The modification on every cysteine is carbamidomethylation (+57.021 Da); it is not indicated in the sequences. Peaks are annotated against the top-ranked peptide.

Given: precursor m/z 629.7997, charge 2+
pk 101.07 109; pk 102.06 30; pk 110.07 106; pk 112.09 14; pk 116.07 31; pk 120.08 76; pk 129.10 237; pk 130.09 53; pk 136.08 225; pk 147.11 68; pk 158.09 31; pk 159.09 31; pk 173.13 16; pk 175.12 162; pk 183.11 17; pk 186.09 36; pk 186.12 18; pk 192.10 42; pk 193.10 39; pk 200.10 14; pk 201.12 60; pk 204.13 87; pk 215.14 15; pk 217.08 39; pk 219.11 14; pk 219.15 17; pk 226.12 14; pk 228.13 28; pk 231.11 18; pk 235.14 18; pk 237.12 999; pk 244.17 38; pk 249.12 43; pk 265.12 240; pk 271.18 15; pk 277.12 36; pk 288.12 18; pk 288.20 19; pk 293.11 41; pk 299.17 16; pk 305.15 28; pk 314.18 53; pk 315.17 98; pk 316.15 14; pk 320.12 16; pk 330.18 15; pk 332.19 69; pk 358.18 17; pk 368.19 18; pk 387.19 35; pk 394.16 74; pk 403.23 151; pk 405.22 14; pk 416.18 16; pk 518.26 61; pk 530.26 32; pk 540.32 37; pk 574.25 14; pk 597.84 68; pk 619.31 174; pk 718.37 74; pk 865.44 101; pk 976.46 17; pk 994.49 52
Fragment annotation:
a2 237.12
b2 265.12
y1-H2O 129.10
imm Y 136.08
y6 619.31
y4 403.23
imm Q 101.07
y8 865.44
y3-NH3 315.17
y2 204.13
imm F 120.08
b3 394.16
y7 718.37
y3 332.19
y1 147.11
y5 518.26
internal VT 201.12
y1-NH3 130.09
y3-H2O 314.18
y9 994.49
internal EF-CO 249.12
internal YE 293.11
internal TD 217.08
internal EF 277.12
internal QG 186.09
internal VTDA 387.19
internal QG-CO 158.09
imm E 102.06
internal TDA 288.12
y2-H2O 186.12
y9-H2O 976.46
internal VT-H2O 183.11
internal VT-CO 173.13
internal TDAQ 416.18
internal VTD 316.15
internal AQ 200.10
Sequences that fit:
1. TYEFVTDAQGK, confident
Mods: none
Molecular formula: C56H83N13O20
Calculated mass: 1257.5877 Da
Precursor mass error: -2.3 ppm
Explained intensity: 80%
Backbone bonds with an ion: 9 of 10
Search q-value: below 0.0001
Taxon: Neurospora crassa

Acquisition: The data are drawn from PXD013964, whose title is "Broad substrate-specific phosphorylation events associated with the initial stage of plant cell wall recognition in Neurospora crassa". Species sampled: Neurospora crassa. Sample conditions: strain: FGSC 2489; genotype: wild type; medium: Vogel's salts, pre-grown on 2% sucrose; treatment: D-xylose; dose: 2 mM; time: 2 minute. The protease here was trypsin. For these measurements the instrument was Q Exactive.